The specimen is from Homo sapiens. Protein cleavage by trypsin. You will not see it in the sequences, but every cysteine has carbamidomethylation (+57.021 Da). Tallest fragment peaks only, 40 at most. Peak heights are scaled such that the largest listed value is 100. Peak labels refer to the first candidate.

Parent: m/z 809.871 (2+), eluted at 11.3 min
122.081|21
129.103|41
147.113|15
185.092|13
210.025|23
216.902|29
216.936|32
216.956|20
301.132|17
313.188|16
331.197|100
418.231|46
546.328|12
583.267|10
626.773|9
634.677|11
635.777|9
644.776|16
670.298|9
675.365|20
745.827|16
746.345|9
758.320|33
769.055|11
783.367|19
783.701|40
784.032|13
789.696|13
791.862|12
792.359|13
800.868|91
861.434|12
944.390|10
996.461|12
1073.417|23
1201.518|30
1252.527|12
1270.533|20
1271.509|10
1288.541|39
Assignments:
mz,ion
129.103,y1-H2O
147.113,y1
185.092,internal SP
313.188,y3-H2O
331.197,y3
418.231,y4
546.328,y5
635.777,b11-H2O^2+
644.776,b11^2+
675.365,y6
758.320,b6
800.868,p-H2O^2+
861.434,y8
944.390,b8
1073.417,b9
1201.518,b10
1270.533,b11-H2O
1271.509,b11-NH3
1288.541,b11
Assignment: RPMEEDGEEKSPSK, fairly high, 90%
Matched intensity: 61% | Bond coverage: 6 of 13 | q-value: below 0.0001 | Order taken from the database: R1-D6, G7-E8, P12-S13